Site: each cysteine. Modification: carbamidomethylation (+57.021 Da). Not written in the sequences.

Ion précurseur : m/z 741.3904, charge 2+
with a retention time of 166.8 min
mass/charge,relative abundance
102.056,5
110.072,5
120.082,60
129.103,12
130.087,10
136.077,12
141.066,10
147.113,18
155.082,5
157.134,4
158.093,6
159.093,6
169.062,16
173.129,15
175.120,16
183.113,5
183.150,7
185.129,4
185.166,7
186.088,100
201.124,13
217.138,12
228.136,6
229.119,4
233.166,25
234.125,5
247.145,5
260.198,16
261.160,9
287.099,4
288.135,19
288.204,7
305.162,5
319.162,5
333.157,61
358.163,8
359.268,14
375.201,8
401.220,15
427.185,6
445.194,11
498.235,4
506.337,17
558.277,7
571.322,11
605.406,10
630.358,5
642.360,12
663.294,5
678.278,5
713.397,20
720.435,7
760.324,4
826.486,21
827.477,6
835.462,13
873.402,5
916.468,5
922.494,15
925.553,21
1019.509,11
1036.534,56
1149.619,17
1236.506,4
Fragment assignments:
147.113: y1+
260.198: y2+
359.268: y3+
506.337: y4+
605.406: y5+
720.435: y6+
835.462: y7+
922.494: y8+
1036.534: y9+
1149.619: y10+
186.088: b2+
333.157: b3+
129.103: y1-H2O+
130.087: y1-NH3+
1019.509: y9-NH3+
169.062: b2-NH3+
158.093: a2+
305.162: a3+
228.136: int(LN)
233.166: int(FL-CO)
247.145: int(VF)
261.160: int(FL)
120.082: imm F
ID: ANFLNSN(deam)DVFVLK
Estimated probability: 0.99
Modifications: deamidation on N7
Precursor mass error: +6.8 ppm
Explained intensity: 59%
Organism: Homo sapiens

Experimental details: The sample analysed here came from Homo sapiens. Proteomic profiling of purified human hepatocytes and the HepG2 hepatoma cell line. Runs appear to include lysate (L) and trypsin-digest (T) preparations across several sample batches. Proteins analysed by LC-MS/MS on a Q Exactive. Conditions of this sample: method: Q Exactive, LC-MS/MS. For digestion, trypsin was used. Fragmentation | HCD.